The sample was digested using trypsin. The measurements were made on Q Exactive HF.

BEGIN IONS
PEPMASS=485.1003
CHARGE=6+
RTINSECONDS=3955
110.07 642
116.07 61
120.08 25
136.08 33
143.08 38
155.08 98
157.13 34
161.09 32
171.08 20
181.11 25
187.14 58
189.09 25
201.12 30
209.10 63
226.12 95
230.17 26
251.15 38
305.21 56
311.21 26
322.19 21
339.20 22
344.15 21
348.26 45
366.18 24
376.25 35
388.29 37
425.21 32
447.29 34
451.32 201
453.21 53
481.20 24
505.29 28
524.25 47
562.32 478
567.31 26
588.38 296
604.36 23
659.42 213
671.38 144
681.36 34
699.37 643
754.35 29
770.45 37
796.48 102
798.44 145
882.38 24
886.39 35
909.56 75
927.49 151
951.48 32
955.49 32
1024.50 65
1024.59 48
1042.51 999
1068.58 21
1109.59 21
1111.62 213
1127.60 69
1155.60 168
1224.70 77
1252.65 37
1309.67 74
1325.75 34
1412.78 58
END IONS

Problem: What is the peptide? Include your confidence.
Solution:
#1 [+304.2071]-AADHVEDLPGALSTLSDLHAHK[+304.2071] | firm, 99%

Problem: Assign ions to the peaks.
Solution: y1 +K[+304.2071] 451.32; y2 +H 588.38; y3 +A 659.42; y4 +H 796.48; y5 +L 909.56; y6 +D 1024.59; y7 +S 1111.62; y8 +L 1224.70; y9 +T 1325.75; y10 +S 1412.78; b1 +[+304.2071]-A 376.25; b2 +A 447.29; b3 +D 562.32; b4 +H 699.37; b5 +V 798.44; b6 +E 927.49; b7 +D 1042.51; b8 +L 1155.60; b9 +P 1252.65; b10 +G 1309.67; b4-H2O 681.36; b7-H2O 1024.50; a1 348.26; a4 671.38; a5 770.45; a8 1127.60; internal PG 155.08; internal ST-CO 161.09; internal ST-H2O 171.08; internal HA-CO 181.11; internal ST 189.09; internal LS 201.12; internal HA 209.10; internal PGA 226.12; internal LH 251.15; internal LHA 322.19; internal LPGA 339.20; internal VED 344.15; internal HVE 366.18; internal SDLH 453.21; internal DHVE 481.20; Imm-H 110.07; intact tag 305.21

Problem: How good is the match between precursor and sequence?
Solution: The theoretical value, m/z 485.1005, yields a relative error of -0.3 ppm.

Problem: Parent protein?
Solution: Hemoglobin subunit alpha-1/2 (Hba1, P01946), residues 70 to 91 (not unique: other genes encoding it, 4).

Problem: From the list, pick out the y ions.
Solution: y1, y2, y3, y4, y5, y6, y7, y8, y9 and y10.

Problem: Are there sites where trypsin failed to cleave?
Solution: Zero.